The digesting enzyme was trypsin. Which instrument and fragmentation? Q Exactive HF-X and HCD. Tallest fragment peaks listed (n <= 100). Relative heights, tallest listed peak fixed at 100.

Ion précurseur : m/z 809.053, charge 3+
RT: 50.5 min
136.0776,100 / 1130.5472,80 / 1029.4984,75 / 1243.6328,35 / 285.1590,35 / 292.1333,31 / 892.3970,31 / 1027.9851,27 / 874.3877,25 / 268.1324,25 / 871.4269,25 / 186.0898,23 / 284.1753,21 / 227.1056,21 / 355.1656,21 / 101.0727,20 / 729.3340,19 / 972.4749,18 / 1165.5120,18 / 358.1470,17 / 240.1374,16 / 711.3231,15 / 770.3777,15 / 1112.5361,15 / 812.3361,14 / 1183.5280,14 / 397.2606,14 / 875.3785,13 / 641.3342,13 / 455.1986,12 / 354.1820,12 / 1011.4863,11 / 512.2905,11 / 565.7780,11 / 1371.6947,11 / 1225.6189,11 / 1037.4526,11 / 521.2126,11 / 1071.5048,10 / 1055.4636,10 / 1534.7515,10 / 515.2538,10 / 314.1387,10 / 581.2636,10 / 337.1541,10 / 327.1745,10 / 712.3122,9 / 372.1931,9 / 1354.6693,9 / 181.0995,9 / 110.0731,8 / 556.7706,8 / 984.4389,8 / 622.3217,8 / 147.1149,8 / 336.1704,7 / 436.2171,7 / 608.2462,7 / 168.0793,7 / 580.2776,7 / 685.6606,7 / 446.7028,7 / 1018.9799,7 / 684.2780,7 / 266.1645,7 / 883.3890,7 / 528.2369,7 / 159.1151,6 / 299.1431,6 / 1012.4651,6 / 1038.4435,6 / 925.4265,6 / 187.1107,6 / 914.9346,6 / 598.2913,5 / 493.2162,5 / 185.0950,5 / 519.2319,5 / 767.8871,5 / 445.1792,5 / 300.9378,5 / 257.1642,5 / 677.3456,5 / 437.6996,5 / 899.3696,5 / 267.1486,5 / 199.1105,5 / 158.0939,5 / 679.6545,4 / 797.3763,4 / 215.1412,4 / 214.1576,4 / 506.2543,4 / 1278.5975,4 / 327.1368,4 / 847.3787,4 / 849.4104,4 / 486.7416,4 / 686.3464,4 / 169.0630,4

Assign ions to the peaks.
{"147.1149": "y1+ +K", "284.1753": "y2+ +H", "397.2606": "y3+ +L", "512.2905": "y4+ +D", "641.3342": "y5+ +E", "770.3777": "y6+ +E", "871.4269": "y7+ +T", "436.2171": "y7++", "972.4749": "y8+ +T", "486.7416": "y8++", "1029.4984": "y9+ +G", "515.2538": "y9++", "1130.5472": "y10+ +T", "565.7780": "y10++", "1243.6328": "y11+ +L", "622.3217": "y11++", "1371.6947": "y12+ +Q", "686.3464": "y12++", "1534.7515": "y13+ +Y", "767.8871": "y13++", "849.4104": "y14++ +Y", "169.0630": "b2+ +[Gln->pyro-Glu]-QG", "268.1324": "b3+ +V", "355.1656": "b4+ +S", "581.2636": "b6+ +PE", "266.1645": "y2-H2O+", "267.1486": "y2-NH3+", "1011.4863": "y9-H2O+", "1012.4651": "y9-NH3+", "1112.5361": "y10-H2O+", "556.7706": "y10-H2O++", "1225.6189": "y11-H2O+", "1354.6693": "y12-NH3+", "677.3456": "y12-H2O++", "337.1541": "b4-H2O+", "240.1374": "a3+", "159.1151": "internal VS-CO", "185.0950": "internal SP", "187.1107": "internal VS", "199.1105": "internal PE-CO", "215.1412": "internal LT", "227.1056": "internal PE", "292.1333": "internal YQ", "299.1431": "internal YY-CO", "314.1387": "internal SPE", "327.1368": "internal YY", "455.1986": "internal YYQ", "101.0727": "immonium Q", "110.0731": "immonium H", "136.0776": "immonium Y"}

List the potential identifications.
#1 [Gln->pyro-Glu]-QGVSPEM[Oxidation]YYQLTGTTEEDLHK (0.90)

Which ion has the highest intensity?
The peak at m/z 136.0776 is immonium Y: the immonium ion of tyrosine.

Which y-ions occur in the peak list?
y1, y2, y3, y4, y5, y6, y7, y8, y9, y10, y11, y12, y13 and y14.

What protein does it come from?
Trigger factor (tig, A0A4R9CHU2, Carnobacterium divergens), residues 327 to 347.

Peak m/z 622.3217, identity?
Ion: y11++. m/z: 622.3217. Corresponds to the last 11 residues (LTGTTEEDLHK), charge 2+.